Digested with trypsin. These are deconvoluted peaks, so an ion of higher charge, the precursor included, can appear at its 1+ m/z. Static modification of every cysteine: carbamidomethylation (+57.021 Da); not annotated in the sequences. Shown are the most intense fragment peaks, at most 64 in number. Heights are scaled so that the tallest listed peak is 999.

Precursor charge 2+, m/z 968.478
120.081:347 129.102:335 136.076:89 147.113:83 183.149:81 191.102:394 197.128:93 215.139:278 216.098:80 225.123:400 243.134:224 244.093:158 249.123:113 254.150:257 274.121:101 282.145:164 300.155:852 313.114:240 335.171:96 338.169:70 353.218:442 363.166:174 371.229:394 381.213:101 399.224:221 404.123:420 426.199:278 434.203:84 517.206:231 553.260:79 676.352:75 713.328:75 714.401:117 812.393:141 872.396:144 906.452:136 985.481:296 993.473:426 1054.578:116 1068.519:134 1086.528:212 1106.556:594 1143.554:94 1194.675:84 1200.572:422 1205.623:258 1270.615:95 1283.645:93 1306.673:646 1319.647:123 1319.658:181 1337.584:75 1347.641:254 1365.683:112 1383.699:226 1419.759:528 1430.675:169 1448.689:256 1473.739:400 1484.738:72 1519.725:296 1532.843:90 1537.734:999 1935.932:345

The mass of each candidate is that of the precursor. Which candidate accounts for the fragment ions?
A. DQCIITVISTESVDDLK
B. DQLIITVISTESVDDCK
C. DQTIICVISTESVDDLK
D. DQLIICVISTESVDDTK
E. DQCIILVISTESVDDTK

Best fit: A
Matched b and y ions: 12 for A, 2 for B, 9 for C, 2 for D and 7 for E.

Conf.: secure
Annotation:
y1	147.113
y6	676.352
y9	993.473
y10	1106.556
y11	1205.623
y12	1306.673
y13	1419.759
y14	1532.843
b2	244.093
b3	404.123
b4	517.206
b12	1347.641
y1-H2O	129.102
b6-H2O	713.328
b7-H2O	812.393
a2	216.098
a12	1319.647